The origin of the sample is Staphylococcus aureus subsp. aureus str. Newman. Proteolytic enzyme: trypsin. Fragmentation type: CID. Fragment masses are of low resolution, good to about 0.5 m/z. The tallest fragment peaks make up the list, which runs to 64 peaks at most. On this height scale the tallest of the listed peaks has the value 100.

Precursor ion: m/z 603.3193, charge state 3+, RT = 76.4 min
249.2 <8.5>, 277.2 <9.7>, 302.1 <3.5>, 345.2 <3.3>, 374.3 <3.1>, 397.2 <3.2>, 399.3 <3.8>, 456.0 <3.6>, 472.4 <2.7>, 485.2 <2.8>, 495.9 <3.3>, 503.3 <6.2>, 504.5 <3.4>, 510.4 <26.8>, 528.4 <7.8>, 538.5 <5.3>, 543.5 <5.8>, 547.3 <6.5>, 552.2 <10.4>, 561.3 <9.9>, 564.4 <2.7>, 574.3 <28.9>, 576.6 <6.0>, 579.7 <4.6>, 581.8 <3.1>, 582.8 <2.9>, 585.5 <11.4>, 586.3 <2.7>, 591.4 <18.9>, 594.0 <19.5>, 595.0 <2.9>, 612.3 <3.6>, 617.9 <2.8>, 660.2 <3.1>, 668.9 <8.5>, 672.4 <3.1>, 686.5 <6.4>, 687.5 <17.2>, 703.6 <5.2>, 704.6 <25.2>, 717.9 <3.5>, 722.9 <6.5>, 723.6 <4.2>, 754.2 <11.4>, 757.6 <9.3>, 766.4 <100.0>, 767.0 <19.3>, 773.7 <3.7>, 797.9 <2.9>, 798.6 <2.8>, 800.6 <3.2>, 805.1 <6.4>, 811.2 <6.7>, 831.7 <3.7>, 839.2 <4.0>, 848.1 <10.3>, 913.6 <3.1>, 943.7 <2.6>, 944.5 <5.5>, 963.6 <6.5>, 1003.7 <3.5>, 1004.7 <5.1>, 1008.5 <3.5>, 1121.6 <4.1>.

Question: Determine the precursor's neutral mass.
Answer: A neutral mass of 1806.936 Da follows from (m/z − 1.00728) × 3.

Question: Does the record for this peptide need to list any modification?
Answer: No reportable modification.

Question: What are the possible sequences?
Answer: LYSTDKGDQLIAELNK (0.99)

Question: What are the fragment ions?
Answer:
- 249.2: a2
- 277.2: b2
- 374.3: y3
- 503.3: y4
- 552.2: a5 or b10-H2O²⁺
- 561.3: b10²⁺
- 574.3: y5
- 617.9: b11²⁺
- 672.4: y12²⁺
- 687.5: y6
- 717.9: b13²⁺
- 722.9: y13²⁺
- 757.6: y14-H2O²⁺
- 766.4: y14²⁺
- 800.6: y7
- 848.1: y15²⁺
- 1008.5: b9
- 1121.6: b10

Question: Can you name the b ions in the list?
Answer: b2, b9, b10, b11 and b13.

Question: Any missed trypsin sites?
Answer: missed=1; after K6.

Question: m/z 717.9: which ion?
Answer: The ion b13²⁺ gives the peak at m/z 717.9; it corresponds to the first 13 residues (LYSTDKGDQLIAE), charge 2+.

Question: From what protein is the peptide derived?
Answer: Uncharacterized protein (NWMN_2527, A0A0H3KAN0), residues 93 to 108.